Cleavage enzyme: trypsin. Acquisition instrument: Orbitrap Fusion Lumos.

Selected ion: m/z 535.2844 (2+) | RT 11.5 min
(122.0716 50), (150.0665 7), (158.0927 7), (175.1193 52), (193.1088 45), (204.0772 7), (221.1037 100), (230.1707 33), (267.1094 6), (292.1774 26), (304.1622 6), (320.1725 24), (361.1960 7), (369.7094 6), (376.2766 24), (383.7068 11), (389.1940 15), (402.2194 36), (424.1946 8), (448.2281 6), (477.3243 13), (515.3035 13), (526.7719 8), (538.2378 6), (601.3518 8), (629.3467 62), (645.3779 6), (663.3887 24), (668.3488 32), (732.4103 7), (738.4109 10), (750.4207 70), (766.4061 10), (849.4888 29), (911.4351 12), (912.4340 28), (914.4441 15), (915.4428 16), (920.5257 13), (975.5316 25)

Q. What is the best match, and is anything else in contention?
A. [+229.1629]-GDINHER [very strong]

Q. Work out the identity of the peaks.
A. 158.0927 y1-NH3, 175.1193 y1, 230.1707 intact tag, 304.1622 y2, 383.7068 b5(2+), 402.2194 b2, 424.1946 y3-NH3, 448.2281 b6(2+), 515.3035 b3, 526.7719 parent-NH3(2+), 538.2378 y4-NH3, 601.3518 a4, 629.3467 b4, 668.3488 y5, 738.4109 a5, 766.4061 b5

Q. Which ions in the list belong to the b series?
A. b2, b3, b4, b5 and b6.